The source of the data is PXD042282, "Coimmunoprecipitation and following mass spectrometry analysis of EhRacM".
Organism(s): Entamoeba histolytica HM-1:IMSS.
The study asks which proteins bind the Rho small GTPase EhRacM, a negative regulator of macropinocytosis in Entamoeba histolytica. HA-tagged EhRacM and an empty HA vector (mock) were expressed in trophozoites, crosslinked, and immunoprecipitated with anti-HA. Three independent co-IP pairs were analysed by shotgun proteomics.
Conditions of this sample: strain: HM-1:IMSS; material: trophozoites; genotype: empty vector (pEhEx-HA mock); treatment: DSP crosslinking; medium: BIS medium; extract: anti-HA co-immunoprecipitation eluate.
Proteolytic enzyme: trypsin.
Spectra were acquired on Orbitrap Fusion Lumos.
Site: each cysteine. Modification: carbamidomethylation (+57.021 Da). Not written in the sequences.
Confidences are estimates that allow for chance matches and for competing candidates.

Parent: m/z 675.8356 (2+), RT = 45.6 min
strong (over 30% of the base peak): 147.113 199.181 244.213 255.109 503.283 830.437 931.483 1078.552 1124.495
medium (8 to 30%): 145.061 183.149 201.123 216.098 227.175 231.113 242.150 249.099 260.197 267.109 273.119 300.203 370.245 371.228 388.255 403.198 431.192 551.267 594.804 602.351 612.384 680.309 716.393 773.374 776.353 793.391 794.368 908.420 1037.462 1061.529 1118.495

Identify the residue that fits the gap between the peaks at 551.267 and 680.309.
Delta = 129.042; match: glutamate (E) (residue mass 129.043).

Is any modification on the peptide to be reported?
No reportable modification.

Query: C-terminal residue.
Residue: lysine (K).

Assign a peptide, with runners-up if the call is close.
LLSEDIESSTEK, probability 99%

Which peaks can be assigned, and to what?
mz,ion
147.113,y1
551.267,y5
680.309,y6
793.391,y7
908.420,y8
1037.462,y9
1124.495,y10
227.175,b2
199.181,a2
Probably mixed in: GSQFTNNVDQLK (2+), giving b2 145.061, y2 260.197, b3 273.119, y3 388.255, y4 503.283, y5 602.351, y6 716.393, y7 830.437, y8 931.483, y9 1078.552